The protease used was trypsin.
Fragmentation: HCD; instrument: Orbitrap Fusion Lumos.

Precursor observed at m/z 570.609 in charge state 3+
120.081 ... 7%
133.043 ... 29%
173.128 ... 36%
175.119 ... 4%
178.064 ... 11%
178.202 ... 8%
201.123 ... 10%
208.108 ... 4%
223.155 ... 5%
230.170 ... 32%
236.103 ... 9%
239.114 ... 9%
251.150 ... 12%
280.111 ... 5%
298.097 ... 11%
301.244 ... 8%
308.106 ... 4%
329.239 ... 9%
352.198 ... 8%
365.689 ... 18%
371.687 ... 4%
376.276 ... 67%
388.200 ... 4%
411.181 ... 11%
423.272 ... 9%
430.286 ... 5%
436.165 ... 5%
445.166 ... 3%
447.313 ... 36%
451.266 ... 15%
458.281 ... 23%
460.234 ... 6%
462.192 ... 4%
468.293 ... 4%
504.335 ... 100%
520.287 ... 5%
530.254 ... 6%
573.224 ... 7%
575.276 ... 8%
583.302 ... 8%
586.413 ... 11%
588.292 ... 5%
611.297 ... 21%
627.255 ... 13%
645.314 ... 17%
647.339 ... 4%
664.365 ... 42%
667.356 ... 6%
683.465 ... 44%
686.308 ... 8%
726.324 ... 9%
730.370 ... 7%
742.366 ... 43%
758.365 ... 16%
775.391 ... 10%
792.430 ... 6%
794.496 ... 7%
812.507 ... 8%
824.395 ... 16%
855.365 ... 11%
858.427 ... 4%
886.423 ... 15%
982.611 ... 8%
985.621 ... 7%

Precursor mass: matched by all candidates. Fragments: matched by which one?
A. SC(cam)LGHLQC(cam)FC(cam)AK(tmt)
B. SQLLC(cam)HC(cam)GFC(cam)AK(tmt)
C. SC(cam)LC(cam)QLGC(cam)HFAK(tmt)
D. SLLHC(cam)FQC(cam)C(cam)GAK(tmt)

D, namely SLLHC(cam)FQC(cam)C(cam)GAK(tmt). Matched fragment ions of the b and y series: 2 for A, 2 for B, 2 for C and 10 for D.

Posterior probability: 0.99
Ion assignments:
ion	m/z
imm F	120.081
imm C(cam)	133.043
a2	173.128
b2	201.123
int. LH-CO	223.155
intact tag	230.170
int. LH	251.150
int. C(cam)F-CO	280.111
int. HC(cam)	298.097
int. C(cam)F	308.106
y1	376.276
int. LHC(cam)	411.181
a4	423.272
y2-NH3	430.286
int. C(cam)FQ	436.165
int. HC(cam)F	445.166
y2	447.313
b4	451.266
y3	504.335
int. HC(cam)FQ	573.224
a5	583.302
b5	611.297
y4-NH3	647.339
y4	664.365
a6	730.370
b6	758.365
y5	824.395
a7	858.427
b7	886.423